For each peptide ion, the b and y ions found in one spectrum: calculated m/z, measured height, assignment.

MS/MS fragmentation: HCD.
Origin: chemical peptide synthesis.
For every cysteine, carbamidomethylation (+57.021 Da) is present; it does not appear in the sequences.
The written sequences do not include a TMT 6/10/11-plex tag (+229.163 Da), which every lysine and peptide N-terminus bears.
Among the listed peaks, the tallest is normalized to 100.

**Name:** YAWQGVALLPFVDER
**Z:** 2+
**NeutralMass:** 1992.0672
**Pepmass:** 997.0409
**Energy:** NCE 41
1600.848(3) [y14+] 1529.811(4) [y13+] 1343.732(4) [y12+] 1231.704(3) [b9+] 1215.673(10) [y11+] 1158.652(3) [y10+]
1118.620(9) [b8+] 1059.583(7) [y9+] 1005.536(26) [b7+] 934.498(19) [b6+] 875.462(6) [y7+] 835.430(31) [b5+]
778.409(18) [b4+] 762.378(20) [y6+] 665.325(2) [y5+] 650.350(19) [b3+] 518.257(2) [y4+] 464.271(53) [b2+]
419.188(5) [y3+] 393.234(58) [b1+] 304.162(100) [y2+] 175.119(38) [y1+]

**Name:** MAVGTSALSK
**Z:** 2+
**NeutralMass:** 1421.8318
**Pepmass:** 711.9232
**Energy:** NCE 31
1062.636(53) [y9+] 1047.571(13) [b9+] 991.599(40) [y8+] 960.539(25) [b8+] 892.530(90) [y7+] 847.455(22) [b7+]
835.509(20) [y6+] 776.417(19) [b6+] 734.461(35) [y5+] 689.385(30) [b5+] 647.429(24) [y4+] 588.338(29) [b4+]
576.392(31) [y3+] 531.316(95) [b3+] 463.308(53) [y2+] 432.248(100) [b2+] 376.276(37) [y1+] 361.211(80) [b1+]

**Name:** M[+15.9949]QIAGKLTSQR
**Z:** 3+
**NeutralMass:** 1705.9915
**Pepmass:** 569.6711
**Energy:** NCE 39
1089.658(4) [y8+] 1018.621(3) [y7+] 766.947(5) [b10++] 689.385(1) [b4+] 665.904(33) [y10++] 659.402(6) [b8++]
618.348(3) [b3+] 608.878(9) [b7++] 604.341(8) [y5+] 601.875(21) [y9++] 552.336(14) [b6++] 545.333(34) [y8++]
509.814(17) [y7++] 505.264(11) [b2+] 491.257(10) [y4+] 481.303(6) [y6++] 390.210(14) [y3+] 377.206(10) [b1+]
303.178(7) [y2+] 175.119(100) [y1+]